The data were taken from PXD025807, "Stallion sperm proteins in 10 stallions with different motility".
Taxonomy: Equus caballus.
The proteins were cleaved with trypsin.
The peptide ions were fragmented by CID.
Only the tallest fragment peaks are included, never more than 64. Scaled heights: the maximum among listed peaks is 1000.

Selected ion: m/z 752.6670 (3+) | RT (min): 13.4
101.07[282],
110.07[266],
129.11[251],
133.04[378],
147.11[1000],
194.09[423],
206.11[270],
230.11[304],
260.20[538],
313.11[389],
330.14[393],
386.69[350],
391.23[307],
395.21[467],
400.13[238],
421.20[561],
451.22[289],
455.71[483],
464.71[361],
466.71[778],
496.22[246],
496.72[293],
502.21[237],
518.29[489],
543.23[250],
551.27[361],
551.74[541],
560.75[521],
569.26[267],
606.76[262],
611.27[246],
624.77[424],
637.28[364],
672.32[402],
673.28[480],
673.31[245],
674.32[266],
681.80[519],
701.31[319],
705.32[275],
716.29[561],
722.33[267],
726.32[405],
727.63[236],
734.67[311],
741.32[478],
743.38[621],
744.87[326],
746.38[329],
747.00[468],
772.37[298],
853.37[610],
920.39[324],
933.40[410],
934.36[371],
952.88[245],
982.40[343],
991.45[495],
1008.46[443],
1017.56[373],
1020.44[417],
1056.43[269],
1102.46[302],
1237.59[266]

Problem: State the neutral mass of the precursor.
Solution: 2254.979 Da = 3 × (m/z − 1.00728).

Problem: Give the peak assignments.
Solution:
- 147.11: y1
- 260.20: y2
- 391.23: y3
- 551.27: y4
- 1008.46: y8
- 1237.59: y10
- 673.31: b6
- 772.37: b7
- 386.69: b7 2+
- 466.71: b8 2+
- 560.75: b10 2+
- 624.77: b11 2+
- 681.80: b12 2+
- 853.37: b15 2+
- 933.40: b16 2+
- 991.45: y8-NH3
- 496.22: y8-NH3 2+
- 1102.46: b10-H2O
- 551.74: b10-H2O 2+
- 673.28: b12-NH3 2+
- 133.04: a1
- 747.00: prec-NH3 3+
- 230.11: internal TQ
- 330.14: internal QNS
- 101.07: immonium Q
- 496.72: y8-NH3 2+ 13C

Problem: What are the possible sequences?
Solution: C[+57.0215]LRGEGVC[+57.0215]STQNSQQC[+57.0215]MLK (secure)

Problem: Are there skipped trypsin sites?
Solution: 1; cleavage was missed after R3.

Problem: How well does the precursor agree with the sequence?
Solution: m/z calculated: 752.6711. Resulting error: -5.5 ppm.

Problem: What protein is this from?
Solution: Acrosomal vesicle protein 1 (ACRV1, A0A3Q2I040), residues 130 to 148.